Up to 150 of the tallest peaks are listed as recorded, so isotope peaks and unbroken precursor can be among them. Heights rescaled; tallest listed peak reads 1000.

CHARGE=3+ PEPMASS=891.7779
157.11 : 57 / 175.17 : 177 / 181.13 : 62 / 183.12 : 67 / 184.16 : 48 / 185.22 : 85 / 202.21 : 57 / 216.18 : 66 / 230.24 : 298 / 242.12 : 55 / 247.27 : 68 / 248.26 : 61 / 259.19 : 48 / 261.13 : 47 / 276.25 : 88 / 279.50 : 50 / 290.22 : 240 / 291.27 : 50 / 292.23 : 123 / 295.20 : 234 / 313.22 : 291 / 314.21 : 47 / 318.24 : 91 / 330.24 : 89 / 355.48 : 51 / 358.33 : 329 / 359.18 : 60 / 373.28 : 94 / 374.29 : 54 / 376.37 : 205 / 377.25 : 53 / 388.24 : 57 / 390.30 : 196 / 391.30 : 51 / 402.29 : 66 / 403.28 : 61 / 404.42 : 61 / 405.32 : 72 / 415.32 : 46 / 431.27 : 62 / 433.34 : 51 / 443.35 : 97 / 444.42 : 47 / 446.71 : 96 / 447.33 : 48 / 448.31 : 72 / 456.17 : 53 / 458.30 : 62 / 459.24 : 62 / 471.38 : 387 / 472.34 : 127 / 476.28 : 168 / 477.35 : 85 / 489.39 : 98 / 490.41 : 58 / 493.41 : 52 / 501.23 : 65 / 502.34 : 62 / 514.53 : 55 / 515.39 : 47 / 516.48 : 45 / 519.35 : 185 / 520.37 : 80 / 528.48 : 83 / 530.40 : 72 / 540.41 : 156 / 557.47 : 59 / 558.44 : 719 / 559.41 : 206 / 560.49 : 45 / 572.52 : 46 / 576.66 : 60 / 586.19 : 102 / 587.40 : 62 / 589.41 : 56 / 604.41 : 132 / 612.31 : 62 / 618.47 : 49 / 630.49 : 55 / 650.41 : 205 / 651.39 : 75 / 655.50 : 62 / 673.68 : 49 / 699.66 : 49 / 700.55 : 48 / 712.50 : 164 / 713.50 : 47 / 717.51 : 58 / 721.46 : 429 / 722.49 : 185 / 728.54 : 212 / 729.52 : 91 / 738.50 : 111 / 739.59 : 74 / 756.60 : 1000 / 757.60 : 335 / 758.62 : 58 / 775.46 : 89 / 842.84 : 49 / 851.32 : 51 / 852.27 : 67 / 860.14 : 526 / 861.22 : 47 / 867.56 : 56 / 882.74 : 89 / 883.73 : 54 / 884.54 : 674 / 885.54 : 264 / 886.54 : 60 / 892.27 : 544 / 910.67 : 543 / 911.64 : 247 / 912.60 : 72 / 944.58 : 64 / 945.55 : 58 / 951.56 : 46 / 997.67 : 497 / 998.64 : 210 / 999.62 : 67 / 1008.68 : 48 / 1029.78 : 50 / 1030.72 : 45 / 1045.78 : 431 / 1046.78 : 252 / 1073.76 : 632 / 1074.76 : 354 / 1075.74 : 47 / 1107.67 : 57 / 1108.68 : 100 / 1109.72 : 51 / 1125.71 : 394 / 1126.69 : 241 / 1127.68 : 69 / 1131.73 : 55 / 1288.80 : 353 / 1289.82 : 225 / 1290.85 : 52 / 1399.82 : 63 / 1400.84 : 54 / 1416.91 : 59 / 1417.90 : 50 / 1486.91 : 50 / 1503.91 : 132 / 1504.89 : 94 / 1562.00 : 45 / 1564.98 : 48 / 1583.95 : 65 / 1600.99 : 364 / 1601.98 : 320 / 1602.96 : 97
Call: (+229.16)-QLSPTPGYPSQYQLYAMENTR (99%)
Modifications: a TMT 6/10/11-plex tag on the N-terminus | Elemental formula: C116[13C]4H182N29[15N]O37S | Explained intensity: 57% | Bonds covered: 19 of 20 | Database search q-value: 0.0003 | Source protein: Nuclear receptor corepressor 1 (NCOR1, O75376) | Organism: Homo sapiens | Observed mass: 2672.312 Da | Order taken from the database: P6-G7
Fragment ions: {"175.17": "y1+", "276.25": "y2+", "390.30": "y3+", "519.35": "y4+", "650.41": "y5+", "721.46": "y6+", "884.54": "y7+", "997.67": "y8+", "1125.71": "y9+", "1288.80": "y10+", "1416.91": "y11+", "1503.91": "y12+", "1600.99": "y13+", "882.74": "y14++", "358.33": "b1+", "471.38": "b2+", "558.44": "b3+", "655.50": "b4+", "756.60": "b5+", "910.67": "b7+", "1073.76": "b8+", "586.19": "b9++", "373.28": "y3-NH3+", "867.56": "y7-NH3+", "1107.67": "y9-H2O+", "1108.68": "y9-NH3+", "540.41": "b3-H2O+", "738.50": "b5-H2O+", "1045.78": "a8+", "359.18": "b1+ M+1", "391.30": "y3+ M+1", "472.34": "b2+ M+1", "520.37": "y4+ M+1", "559.41": "b3+ M+1", "651.39": "y5+ M+1", "722.49": "y6+ M+1", "757.60": "b5+ M+1", "885.54": "y7+ M+1", "911.64": "b7+ M+1", "998.64": "y8+ M+1", "1074.76": "b8+ M+1", "1109.72": "y9-NH3+ M+1", "1126.69": "y9+ M+1", "1289.82": "y10+ M+1", "1417.90": "y11+ M+1", "1504.89": "y12+ M+1", "1601.98": "y13+ M+1"}

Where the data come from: The biological material was derived from Homo sapiens. Protease used: trypsin. MS instrument: Orbitrap Fusion | fragmentation: HCD. MS2 resolution: low (0.5 m/z tolerance).